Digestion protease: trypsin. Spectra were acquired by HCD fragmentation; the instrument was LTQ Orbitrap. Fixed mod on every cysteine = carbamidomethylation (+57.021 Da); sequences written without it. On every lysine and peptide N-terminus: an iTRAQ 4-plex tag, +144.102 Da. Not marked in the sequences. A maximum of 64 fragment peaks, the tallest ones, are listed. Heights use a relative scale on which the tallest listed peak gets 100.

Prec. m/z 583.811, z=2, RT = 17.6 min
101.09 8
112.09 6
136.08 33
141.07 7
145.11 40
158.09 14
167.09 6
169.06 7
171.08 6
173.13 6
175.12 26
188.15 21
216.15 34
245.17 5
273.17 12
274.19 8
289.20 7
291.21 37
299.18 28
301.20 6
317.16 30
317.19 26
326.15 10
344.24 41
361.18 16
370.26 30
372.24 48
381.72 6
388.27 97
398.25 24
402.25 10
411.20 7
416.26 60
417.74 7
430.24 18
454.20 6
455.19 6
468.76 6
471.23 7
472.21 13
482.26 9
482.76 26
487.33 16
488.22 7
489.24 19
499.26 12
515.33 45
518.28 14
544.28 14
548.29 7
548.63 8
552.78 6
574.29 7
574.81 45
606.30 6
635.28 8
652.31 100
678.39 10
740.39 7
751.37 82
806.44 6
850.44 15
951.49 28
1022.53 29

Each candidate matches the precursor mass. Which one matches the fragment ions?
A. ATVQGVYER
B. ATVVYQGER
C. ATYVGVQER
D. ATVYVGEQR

B - ATVVYQGER.

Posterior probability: 0.90
Peaks accounted for: 112.09 is imm(R-NH3); 136.08 is imm(Y); 145.11 is whole tag; 158.09 is y1-NH3; 175.12 is y1; 188.15 is a1; 216.15 is b1; 289.20 is a2; 299.18 is b2-H2O; 317.19 is b2; 361.18 is y3; 388.27 is a3; 398.25 is b3-H2O; 416.26 is b3; 471.23 is y4-H2O; 472.21 is y4-NH3; 487.33 is a4; 489.24 is y4; 515.33 is b4; 574.81 is prec-H2O^2; 635.28 is y5-NH3; 652.31 is y5; 678.39 is b5; 751.37 is y6; 806.44 is b6; 850.44 is y7; 951.49 is y8